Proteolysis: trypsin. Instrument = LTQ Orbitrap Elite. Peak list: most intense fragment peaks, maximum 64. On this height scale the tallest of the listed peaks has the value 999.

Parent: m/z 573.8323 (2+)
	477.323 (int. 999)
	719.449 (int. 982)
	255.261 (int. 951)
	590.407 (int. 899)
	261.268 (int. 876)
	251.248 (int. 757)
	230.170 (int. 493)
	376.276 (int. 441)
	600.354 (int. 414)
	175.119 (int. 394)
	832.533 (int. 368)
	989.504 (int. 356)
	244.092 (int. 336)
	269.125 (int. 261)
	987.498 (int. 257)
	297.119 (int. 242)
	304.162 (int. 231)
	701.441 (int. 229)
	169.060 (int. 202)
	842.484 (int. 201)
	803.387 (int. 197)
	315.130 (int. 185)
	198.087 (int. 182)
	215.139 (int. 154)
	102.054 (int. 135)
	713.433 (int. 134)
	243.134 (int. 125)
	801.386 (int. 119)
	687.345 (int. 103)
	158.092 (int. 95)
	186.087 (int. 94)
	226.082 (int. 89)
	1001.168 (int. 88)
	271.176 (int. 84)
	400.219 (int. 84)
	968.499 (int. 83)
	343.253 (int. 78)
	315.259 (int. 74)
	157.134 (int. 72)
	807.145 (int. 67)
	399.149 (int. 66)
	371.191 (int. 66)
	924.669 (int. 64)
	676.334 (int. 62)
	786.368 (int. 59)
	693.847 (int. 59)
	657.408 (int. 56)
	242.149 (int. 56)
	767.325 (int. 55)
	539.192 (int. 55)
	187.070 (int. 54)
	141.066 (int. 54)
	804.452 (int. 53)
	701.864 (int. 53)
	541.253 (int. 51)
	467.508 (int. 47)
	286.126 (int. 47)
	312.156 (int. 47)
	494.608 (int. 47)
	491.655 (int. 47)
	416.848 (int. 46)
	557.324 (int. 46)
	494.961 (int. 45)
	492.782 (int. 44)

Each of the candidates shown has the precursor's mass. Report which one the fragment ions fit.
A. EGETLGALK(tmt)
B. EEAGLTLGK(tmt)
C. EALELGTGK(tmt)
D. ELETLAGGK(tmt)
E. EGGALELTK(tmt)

Best fit: E
Matched b and y ions by option: 2 for A, 1 for B, 1 for C, 2 for D and 8 for E.

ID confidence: 0.99
Interpreted peaks: [(102.054, "a1"), (169.060, "b2-H2O"), (186.087, "int. GGA"), (187.070, "b2"), (226.082, "b3-H2O"), (230.170, "intact tag"), (242.149, "int. GAL"), (244.092, "b3"), (297.119, "b4-H2O"), (315.130, "b4"), (371.191, "int. GALE"), (376.276, "y1"), (477.323, "y2"), (590.407, "y3"), (701.441, "y4-H2O"), (719.449, "y4"), (832.533, "y5")]